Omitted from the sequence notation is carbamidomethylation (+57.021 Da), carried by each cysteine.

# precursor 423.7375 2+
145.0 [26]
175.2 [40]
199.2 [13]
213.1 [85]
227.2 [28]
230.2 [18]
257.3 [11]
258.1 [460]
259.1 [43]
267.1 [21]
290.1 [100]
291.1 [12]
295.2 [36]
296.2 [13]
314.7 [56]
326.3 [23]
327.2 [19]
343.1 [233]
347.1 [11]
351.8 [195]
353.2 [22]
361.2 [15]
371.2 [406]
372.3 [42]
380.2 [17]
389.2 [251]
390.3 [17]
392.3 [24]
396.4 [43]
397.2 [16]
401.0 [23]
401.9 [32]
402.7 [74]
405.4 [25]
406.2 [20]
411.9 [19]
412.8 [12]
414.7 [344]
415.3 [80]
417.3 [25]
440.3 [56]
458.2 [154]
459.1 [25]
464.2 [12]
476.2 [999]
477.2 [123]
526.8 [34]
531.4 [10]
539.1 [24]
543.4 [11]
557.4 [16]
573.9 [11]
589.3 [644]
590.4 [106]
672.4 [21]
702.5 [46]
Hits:
1) SGLLSVDR (confident)
Mass error: -0.3 ppm
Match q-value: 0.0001
Protein match: Ribosomal protein S9 (Tb08.28F14.630, Q57W62)
Protein's organism: Trypanosoma brucei
Measured neutral mass: 845.460 Da
Residues whose order the peaks leave open: S1-G2
Matched peaks: 145.0 -> b2 | 175.2 -> y1 | 258.1 -> b3 | 290.1 -> y2 | 295.2 -> y5^2 | 351.8 -> y6^2 | 353.2 -> b4-H2O | 371.2 -> b4 | 372.3 -> b4 isotope | 389.2 -> y3 | 390.3 -> y3 isotope | 414.7 -> precursor-H2O^2 | 440.3 -> b5-H2O | 458.2 -> b5 | 476.2 -> y4 | 477.2 -> y4 isotope | 589.3 -> y5 | 590.4 -> y5 isotope | 672.4 -> b7 | 702.5 -> y6

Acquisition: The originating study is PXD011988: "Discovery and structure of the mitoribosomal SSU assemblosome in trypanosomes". The sample derives from Trypanosoma brucei brucei TREU927. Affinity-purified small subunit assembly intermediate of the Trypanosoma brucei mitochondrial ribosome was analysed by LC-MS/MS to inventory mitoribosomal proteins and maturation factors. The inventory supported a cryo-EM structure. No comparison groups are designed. The sample: strain: TREU927; material: affinity-purified mitoribosomal small subunit assembly intermediate. enzyme=trypsin. Run on LTQ Orbitrap Elite. The fragment scans are low resolution (about ±0.5 m/z).